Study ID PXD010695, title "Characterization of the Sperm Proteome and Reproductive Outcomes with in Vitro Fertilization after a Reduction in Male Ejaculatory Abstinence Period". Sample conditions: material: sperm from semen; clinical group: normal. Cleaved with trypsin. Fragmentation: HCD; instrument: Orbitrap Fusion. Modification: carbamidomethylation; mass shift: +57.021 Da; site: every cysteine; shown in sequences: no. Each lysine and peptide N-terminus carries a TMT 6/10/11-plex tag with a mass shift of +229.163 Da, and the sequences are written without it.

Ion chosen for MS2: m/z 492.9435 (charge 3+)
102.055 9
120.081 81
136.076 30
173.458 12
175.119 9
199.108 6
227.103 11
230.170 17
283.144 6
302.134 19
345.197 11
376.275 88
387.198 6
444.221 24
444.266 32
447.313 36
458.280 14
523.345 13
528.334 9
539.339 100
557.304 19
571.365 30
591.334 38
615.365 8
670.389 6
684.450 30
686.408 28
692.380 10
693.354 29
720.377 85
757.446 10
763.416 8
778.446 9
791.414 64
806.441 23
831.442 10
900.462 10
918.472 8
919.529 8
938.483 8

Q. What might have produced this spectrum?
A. {"DVFEAFYK": "near certain"}

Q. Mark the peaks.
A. {"imm E": 102.055, "imm F": 120.081, "imm Y": 136.076, "intact tag": 230.170, "b1": 345.197, "y1": 376.275, "b2": 444.266, "y2": 539.339, "b3": 591.334, "y3": 686.408, "a4": 692.380, "b4": 720.377, "y4": 757.446, "a5": 763.416, "b5": 791.414, "b6": 938.483}

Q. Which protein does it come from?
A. Cullin-4A (CUL4A, Q13619), residues 447 to 454; number of other genes with the same peptide: 1.

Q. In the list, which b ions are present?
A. b1, b2, b3, b4, b5 and b6.

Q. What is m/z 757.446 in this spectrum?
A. The ion y4 accounts for m/z 757.446: the last 4 residues (AFYK), charge 1+.

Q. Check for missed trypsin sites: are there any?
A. None.